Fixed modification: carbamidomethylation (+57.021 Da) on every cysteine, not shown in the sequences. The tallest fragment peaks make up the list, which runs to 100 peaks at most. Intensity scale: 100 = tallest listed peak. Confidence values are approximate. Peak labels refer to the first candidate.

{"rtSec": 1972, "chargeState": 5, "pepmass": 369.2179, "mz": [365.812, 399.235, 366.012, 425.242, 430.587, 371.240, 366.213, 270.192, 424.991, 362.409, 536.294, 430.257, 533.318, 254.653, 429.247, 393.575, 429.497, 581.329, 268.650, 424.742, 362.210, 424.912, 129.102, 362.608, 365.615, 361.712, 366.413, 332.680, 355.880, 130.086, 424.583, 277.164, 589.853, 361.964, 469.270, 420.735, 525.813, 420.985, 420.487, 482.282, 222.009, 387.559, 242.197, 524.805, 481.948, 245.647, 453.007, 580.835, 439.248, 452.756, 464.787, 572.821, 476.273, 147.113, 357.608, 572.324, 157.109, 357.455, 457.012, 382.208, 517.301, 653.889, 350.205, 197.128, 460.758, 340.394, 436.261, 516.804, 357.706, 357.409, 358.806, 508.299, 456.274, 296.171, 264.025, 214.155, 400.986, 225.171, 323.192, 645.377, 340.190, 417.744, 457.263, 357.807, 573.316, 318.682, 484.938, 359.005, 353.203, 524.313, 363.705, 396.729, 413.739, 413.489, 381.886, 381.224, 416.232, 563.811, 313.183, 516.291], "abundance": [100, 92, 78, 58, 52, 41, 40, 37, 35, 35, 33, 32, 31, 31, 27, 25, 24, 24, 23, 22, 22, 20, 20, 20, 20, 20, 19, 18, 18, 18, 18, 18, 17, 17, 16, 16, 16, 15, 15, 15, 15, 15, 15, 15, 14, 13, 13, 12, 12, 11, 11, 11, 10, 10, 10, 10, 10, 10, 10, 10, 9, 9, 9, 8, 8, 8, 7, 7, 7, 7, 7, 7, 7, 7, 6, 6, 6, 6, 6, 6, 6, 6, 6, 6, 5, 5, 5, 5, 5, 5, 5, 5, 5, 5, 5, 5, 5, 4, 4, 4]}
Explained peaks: prec-NH3^5 at 365.812; b3 at 399.235; prec-NH3^5 M+1 at 366.012; a3 at 371.240; prec-NH3^5 M+2 at 366.213; b2 at 270.192; b4 at 536.294; y8^2 at 533.318; y9^3 at 393.575; b4^2 at 268.650; y1-H2O at 129.102; prec-H2O^5 at 365.615; prec-NH3^5 M+3 at 366.413; b5^2 at 332.680; y8^3 at 355.880; y1-NH3 at 130.086; y9^2 at 589.853; y11^3 M+1 at 482.282; a2 at 242.197; y8-NH3^2 at 524.805; y11^3 at 481.948; y7^2 at 464.787; y1 at 147.113; b3-NH3 at 382.208; y10^2 at 653.889; y10^3 at 436.261; a4 at 508.299; y7-NH3^2 at 456.274; y10-NH3^2 at 645.377; y8-H2O^2 at 524.313; b3-H2O at 381.224
Ranking:
* RLEHQLHERLRLNK (0.99)
Precursor mass error: +1.9 ppm
Intensity explained: 46%
Bonds covered: 7 of 13
Observed mass: 1841.053 Da
Stretches of unproven order: R1-L2, E8-N13

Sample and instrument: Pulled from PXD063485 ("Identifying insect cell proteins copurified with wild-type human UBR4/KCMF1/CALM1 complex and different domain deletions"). The biological material was derived from Trichoplusia ni. Conditions of this sample: strain: High Five cells; material: purified recombinant human UBR4/KCMF1/CALM1 complex with copurified insect proteins; extract: HisTrap affinity and size-exclusion purification. The digestion used trypsin. Data were collected with HCD fragmentation on Orbitrap Exploris 480.